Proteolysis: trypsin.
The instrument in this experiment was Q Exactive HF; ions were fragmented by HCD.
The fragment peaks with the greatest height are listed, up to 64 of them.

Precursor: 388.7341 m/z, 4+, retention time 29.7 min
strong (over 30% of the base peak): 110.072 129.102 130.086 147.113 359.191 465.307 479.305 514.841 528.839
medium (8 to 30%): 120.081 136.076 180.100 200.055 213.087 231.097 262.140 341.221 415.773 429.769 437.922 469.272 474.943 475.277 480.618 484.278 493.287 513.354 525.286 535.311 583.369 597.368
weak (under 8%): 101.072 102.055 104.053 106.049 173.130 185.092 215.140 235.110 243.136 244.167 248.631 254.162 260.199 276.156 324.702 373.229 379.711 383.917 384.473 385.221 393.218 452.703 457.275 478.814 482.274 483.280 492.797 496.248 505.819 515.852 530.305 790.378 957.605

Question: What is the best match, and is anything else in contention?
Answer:
  VYRRAVLVVHPDK [very high]

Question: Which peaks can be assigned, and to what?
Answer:
147.11: y1
262.14: y2
359.19: y3
180.10: y3++
496.25: y4
248.63: y4++
373.23: b6++
429.77: b7++
957.61: b8
479.31: b8++
528.84: b9++
597.37: b10++
469.27: b12+++
129.10: y1-H2O
130.09: y1-NH3
384.47: precursor-NH3++++
185.09: internal PD-CO
213.09: internal PD
110.07: immonium H
136.08: immonium Y